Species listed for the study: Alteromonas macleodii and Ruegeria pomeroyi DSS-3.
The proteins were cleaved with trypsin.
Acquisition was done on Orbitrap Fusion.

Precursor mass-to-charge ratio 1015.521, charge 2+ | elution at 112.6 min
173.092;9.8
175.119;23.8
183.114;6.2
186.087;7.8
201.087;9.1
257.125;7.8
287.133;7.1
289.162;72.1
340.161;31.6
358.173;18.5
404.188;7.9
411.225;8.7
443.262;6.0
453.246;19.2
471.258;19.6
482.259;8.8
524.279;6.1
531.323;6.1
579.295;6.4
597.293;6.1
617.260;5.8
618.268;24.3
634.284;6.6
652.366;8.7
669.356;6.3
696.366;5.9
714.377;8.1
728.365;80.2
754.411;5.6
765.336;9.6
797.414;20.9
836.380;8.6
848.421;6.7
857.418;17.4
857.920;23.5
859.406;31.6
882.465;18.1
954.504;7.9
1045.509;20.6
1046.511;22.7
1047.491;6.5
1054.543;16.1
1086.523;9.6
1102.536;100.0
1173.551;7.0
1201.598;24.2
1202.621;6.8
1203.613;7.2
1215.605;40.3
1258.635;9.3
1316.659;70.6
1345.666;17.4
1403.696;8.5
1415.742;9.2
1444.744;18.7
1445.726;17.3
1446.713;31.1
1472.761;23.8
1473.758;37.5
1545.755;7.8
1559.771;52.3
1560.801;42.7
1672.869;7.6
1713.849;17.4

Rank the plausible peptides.
- TAGGALSGVTIGSVMPNLDGGR, high, 99%

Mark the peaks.
y1 175.119 | y3 289.162 | y4 404.188 | y7 728.365 | y8 859.406 | y10 1045.509 | y11 1102.536 | y12 1215.605 | y13 1316.659 | y14 1415.742 | y15 1472.761 | y16 1559.771 | y17 1672.869 | b2 173.092 | b4 287.133 | b5 358.173 | b6 471.258 | b9 714.377 | b5-H2O 340.161 | b6-H2O 453.246 | b8-H2O 597.293 | b9-H2O 696.366 | b10-H2O 797.414 | b13-H2O 1054.543 | a6 443.262 | int AGG 186.087 | int AGGA 257.125 | y10 isotope 1046.511 | y15 isotope 1473.758
Another precursor seems to contribute: AEGYNVAATYAGNDEAATAFTAETGIATYK, charge 3, m/z 1014.47; its peaks: b2 201.087 | y3 411.225 | y4 482.259 | b6 634.284 | y6 652.366